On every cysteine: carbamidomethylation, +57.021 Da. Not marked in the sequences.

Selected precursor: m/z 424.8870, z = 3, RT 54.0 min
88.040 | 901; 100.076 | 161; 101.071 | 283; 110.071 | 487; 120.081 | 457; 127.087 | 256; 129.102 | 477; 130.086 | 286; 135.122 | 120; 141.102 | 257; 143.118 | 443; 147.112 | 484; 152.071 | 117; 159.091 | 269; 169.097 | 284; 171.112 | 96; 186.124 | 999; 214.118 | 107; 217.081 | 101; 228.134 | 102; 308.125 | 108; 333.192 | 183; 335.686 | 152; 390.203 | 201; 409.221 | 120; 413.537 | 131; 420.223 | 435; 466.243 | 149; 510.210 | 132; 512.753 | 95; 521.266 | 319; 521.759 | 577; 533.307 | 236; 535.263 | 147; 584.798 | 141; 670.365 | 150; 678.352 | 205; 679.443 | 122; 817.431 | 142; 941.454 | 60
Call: NVQNFHISWK, 99%
Monoisotopic mass: 1271.6411 Da
Backbone bonds with an ion: 8 of 9
Source protein: Alpha-actinin-4 (ACTN4, O43707)
Organism: Homo sapiens
Neutral mass: 1271.639 Da
Interpreted peaks: [(101.071, "immonium Q"), (110.071, "immonium H"), (120.081, "immonium F"), (129.102, "y1-H2O"), (130.086, "y1-NH3"), (147.112, "y1"), (159.091, "immonium W"), (186.124, "a2"), (214.118, "b2"), (228.134, "internal-VQ"), (333.192, "y2"), (335.686, "y5^2"), (409.221, "y6^2"), (420.223, "y3"), (466.243, "y7^2"), (521.266, "y8-H2O^2"), (521.759, "y8-NH3^2"), (533.307, "y4"), (670.365, "y5"), (817.431, "y6")]

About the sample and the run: The sample was sourced from Homo sapiens. Recorded for this sample: strain: HCA2-hTert; material: primary fibroblasts; genotype: ATG7 knockout; treatment: heavy SILAC labeling (13C6 Arg, 13C6 Lys); time: 6 days of labeling; medium: SILAC MEM with 15% dialyzed FBS; setting: confluent quiescent culture. Acquired with HCD fragmentation.